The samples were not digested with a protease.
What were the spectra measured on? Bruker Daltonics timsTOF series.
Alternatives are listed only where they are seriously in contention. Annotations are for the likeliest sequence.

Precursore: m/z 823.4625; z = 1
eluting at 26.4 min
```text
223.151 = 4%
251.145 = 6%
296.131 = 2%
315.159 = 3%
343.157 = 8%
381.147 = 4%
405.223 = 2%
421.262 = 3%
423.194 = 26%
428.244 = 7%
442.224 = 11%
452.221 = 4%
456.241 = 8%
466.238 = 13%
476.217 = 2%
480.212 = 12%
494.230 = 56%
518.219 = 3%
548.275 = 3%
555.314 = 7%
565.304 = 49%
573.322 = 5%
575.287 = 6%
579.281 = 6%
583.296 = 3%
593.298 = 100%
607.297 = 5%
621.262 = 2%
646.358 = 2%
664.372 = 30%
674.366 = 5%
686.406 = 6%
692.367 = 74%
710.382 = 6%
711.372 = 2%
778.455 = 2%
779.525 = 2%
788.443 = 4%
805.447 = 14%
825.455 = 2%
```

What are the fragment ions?
223.151 → a2
251.145 → b2
343.157 → internal GDAV
423.194 → b4
466.238 → a5
476.217 → b5-H2O
494.230 → b5
555.314 → y6-H2O
565.304 → a6
573.322 → y6
575.287 → b6-H2O
593.298 → b6
664.372 → a7
674.366 → b7-H2O
686.406 → y7
692.367 → b7
805.447 → precursor-H2O

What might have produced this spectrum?
HIGDAVVI
P(correct): 95%

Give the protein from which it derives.
Proliferating cell nuclear antigen (PCNA, P12004), residues 153 to 160.

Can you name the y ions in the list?
y6 and y7.